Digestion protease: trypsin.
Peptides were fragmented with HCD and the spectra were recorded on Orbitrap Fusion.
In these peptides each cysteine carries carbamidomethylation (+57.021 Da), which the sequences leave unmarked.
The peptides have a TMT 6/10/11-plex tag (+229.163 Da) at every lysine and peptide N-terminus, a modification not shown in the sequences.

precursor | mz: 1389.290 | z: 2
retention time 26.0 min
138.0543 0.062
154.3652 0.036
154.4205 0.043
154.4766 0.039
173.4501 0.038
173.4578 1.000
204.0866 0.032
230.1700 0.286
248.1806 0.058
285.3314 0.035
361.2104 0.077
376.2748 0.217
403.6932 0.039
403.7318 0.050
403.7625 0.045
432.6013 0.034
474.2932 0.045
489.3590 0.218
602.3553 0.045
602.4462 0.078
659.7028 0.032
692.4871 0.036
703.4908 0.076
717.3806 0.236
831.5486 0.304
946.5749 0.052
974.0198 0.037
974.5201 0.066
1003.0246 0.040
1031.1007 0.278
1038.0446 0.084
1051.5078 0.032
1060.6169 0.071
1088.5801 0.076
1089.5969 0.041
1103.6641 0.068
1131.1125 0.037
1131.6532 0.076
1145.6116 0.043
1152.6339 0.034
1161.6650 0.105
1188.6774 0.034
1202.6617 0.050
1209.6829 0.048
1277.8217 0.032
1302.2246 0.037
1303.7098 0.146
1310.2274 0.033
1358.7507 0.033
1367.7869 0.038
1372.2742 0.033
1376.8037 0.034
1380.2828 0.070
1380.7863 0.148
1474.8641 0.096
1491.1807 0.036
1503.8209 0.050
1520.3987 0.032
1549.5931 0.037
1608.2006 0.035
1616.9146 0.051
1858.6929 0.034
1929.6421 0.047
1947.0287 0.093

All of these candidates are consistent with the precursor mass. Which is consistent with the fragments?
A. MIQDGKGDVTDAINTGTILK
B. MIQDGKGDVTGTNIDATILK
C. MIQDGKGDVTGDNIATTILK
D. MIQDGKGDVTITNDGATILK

Best fit: D
Match counts for b and y ions: 17 for A, 17 for B, 17 for C and 23 for D.

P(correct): 99%
Peak identities:
  230.1700 intact tag
  361.2104 b1
  376.2748 y1
  474.2932 b2
  489.3590 y2
  602.3553 b3
  602.4462 y3
  703.4908 y4
  717.3806 b4
  831.5486 y6
  946.5749 y7
  974.0198 b14^2
  974.5201 b14^2+i
  1031.1007 y16^2
  1038.0446 b16^2
  1060.6169 y8
  1103.6641 a6
  1131.6532 b6
  1152.6339 y18^2
  1161.6650 y9
  1188.6774 b7
  1303.7098 b8
  1380.2828 precursor-H2O^2
  1380.7863 precursor-NH3^2
  1474.8641 y12
  1503.8209 b10
  1616.9146 b11
  1947.0287 b14